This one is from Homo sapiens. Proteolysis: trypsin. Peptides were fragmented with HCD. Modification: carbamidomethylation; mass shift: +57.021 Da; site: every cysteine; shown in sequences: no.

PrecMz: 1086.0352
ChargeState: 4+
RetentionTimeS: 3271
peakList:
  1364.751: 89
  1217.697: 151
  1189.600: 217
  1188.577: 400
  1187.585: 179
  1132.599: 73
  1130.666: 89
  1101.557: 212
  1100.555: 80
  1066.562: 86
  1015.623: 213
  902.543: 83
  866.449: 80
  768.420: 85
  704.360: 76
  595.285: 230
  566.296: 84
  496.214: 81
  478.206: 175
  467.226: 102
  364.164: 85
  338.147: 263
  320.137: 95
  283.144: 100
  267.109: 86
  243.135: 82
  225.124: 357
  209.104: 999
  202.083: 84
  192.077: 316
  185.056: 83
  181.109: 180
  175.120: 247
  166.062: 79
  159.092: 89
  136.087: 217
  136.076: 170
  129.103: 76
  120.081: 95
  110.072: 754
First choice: AHESAVTGLSLHATGDYLLSSSDDQYWAFSDIQTGRVLTK picked at isotope +1
Chance of being right: 90%
Mods: none
Share of listed intensity explained: 57%
Neutral mass: 4340.112 Da (M+1 peak)
Order taken from the database: A1-H2, S4-A5, T7-L9, S10-L11, H12-S21, S22-A28, Q33-K40
Peak labels:
ion	m/z
imm(H)	110.072
imm(F)	120.081
y1-H2O	129.103
imm(Y)	136.076
imm(W)	159.092
a2	181.109
b2	209.104
int. HE	267.109
b3-H2O	320.137
b3	338.147
b5-H2O	478.206
b5	496.214
b6	595.285
b21^3+	704.360
b9	866.449
y8	902.543
y9	1015.623
b11	1066.562
y10	1130.666
y11	1217.697
y12	1364.751